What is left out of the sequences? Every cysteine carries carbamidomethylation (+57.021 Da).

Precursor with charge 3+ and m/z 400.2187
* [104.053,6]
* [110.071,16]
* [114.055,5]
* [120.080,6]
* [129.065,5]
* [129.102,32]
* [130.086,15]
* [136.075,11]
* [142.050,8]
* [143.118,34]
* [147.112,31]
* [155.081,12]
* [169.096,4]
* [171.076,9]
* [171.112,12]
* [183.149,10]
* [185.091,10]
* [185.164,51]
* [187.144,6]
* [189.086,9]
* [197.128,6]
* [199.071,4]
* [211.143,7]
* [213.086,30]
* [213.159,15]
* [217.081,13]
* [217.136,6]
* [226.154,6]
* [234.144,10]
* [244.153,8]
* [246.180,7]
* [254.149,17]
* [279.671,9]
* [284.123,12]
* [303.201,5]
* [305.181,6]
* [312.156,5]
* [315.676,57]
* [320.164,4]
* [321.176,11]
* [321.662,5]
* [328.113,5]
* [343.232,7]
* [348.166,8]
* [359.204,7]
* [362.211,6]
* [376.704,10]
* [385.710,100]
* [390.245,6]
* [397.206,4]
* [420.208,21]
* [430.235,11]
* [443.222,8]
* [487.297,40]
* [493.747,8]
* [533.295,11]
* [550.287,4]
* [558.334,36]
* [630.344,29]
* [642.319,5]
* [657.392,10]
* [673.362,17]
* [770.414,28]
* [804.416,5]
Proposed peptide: VLTDPDAPSRK
Probability correct: 99%
PTMs: none | Monoisotopic mass: 1197.6354 Da | Precursor mass error: -0.9 ppm | Source protein: Phosphatidylethanolamine-binding protein 1 (PEBP1, P30086) | Residues: 67-77 | Organism: Homo sapiens | Order taken from the database: S9-R10
Peak annotations: 385.710 [y7++], 185.164 [a2], 487.297 [y4], 558.334 [y5], 129.102 [y1-H2O], 147.112 [y1], 213.086 [DP internal], 770.414 [y7], 673.362 [y6], 130.086 [y1-NH3], 213.159 [b2], 217.081 [TD internal], 284.123 [PDA internal], 376.704 [y7-H2O++], 185.091 [PS internal], 279.671 [y5++], 189.086 [TD-CO internal], 244.153 [y4++], 493.747 [y9++], 443.222 [y8++], 390.245 [y3], 328.113 [DPD internal], 550.287 [y10++], 169.096 [AP internal], 199.071 [TD-H2O internal]

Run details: The sample derives from Homo sapiens. Conditions of this sample: material: colorectal tissue, microdissected cells (FFPE); clinical group: normal mucosa. Note that fragmentation was by HCD.